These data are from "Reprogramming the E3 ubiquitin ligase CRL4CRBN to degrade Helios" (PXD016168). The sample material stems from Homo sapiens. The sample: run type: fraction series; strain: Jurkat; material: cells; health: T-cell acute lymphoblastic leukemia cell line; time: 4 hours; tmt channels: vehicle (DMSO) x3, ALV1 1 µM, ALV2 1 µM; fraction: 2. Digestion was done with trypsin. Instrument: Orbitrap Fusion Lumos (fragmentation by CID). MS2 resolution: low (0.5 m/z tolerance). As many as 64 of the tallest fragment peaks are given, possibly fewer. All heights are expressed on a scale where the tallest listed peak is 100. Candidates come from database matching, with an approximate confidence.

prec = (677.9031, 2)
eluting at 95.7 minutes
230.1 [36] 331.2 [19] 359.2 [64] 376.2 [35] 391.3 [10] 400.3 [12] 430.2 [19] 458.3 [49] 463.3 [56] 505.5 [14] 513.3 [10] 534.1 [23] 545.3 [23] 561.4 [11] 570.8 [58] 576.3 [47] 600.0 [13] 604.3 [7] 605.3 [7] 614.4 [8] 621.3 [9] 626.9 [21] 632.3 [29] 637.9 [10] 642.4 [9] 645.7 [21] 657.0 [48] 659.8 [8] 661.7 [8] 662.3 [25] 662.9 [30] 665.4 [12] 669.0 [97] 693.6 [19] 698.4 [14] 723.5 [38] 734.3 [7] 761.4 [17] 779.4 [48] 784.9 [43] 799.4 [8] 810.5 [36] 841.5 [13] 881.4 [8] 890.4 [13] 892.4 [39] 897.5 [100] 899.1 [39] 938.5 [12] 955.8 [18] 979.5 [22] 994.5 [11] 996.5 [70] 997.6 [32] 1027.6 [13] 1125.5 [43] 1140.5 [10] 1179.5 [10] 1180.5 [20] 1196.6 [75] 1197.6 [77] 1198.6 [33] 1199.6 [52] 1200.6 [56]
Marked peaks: 376.2 is y1+ +K(tmt), 463.3 is y2+ +S, 576.3 is y3+ +L, 723.5 is y4+ +F, 810.5 is y5+ +S, 897.5 is y6+ +S, 996.5 is y7+ +V, 359.2 is b1+ +(tmt)-E, 458.3 is b2+ +V, 545.3 is b3+ +S, 632.3 is b4+ +S, 779.4 is b5+ +F, 892.4 is b6+ +L, 979.5 is b7+ +S, 614.4 is b4-H2O+, 761.4 is b5-H2O+, 331.2 is a1+, 430.2 is a2+, 604.3 is a4+, 669.0 is p-H2O++, 997.6 is y7+ M+1
First choice: (tmt)-EVSSFLSK(tmt) 99%
Theoretical neutral mass: 1353.7910 Da
Explained intensity: 46%
Bonds covered: 7 of 7
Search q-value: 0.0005
Source protein: DNA polymerase epsilon catalytic subunit A (POLE, Q07864)
Residues: 115-122
Species: Homo sapiens